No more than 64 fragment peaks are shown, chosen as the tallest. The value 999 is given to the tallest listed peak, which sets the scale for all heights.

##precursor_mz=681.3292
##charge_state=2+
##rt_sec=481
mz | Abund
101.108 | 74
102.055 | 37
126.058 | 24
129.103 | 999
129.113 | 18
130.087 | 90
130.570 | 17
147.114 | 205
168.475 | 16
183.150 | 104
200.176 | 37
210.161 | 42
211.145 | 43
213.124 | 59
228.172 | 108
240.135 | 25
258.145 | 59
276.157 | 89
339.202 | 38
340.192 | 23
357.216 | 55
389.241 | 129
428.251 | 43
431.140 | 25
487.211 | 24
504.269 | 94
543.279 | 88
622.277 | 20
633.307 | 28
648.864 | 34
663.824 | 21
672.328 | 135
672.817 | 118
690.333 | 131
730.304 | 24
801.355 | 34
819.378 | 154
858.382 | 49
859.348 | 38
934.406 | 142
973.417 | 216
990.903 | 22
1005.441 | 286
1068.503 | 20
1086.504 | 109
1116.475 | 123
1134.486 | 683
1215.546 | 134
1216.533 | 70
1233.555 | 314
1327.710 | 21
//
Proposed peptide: KVEADEGEDLEK
How sure: 0.99
Theoretical neutral mass: 1360.6358 Da
Precursor error: +5.9 ppm
Bonds covered: 11 of 11
Protein match: AAA-ATPase-like protein (DEACI_1852, A0A8S0W7W1)
Neutral mass: 1360.644 Da
Order not fixed by the main ion series: none
Ions assigned: a1 101.108 | immonium E 102.055 | y1-H2O 129.103 | y1-NH3 130.087 | y1 147.114 | a2 200.176 | b2-H2O 210.161 | b2-NH3 211.145 | b2 228.172 | y2-H2O 258.145 | y2 276.157 | b3-H2O 339.202 | b3-NH3 340.192 | b3 357.216 | y3 389.241 | b4 428.251 | int DEGE 431.140 | b9^2 487.211 | y4 504.269 | b5 543.279 | y5 633.307 | b6 672.328 | precursor-NH3^2 672.817 | y6 690.333 | y7 819.378 | b8 858.382 | y8 934.406 | b9 973.417 | y9 1005.441 | b10 1086.504 | y10-H2O 1116.475 | y10 1134.486 | b11 1215.546 | y11-NH3 1216.533 | y11 1233.555

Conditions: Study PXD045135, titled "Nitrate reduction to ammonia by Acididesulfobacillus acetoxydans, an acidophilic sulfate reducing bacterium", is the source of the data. Sample source (organism): Acididesulfobacillus acetoxydans. The sample: strain: DSM 29876; material: cells; medium: anoxic basal medium with glycerol and yeast extract; time: mid-exponential phase; treatment: nitrate as electron acceptor (20 mM nitrate). The peptides come from proteins digested with trypsin. Instrument: Orbitrap Exploris 480, HCD.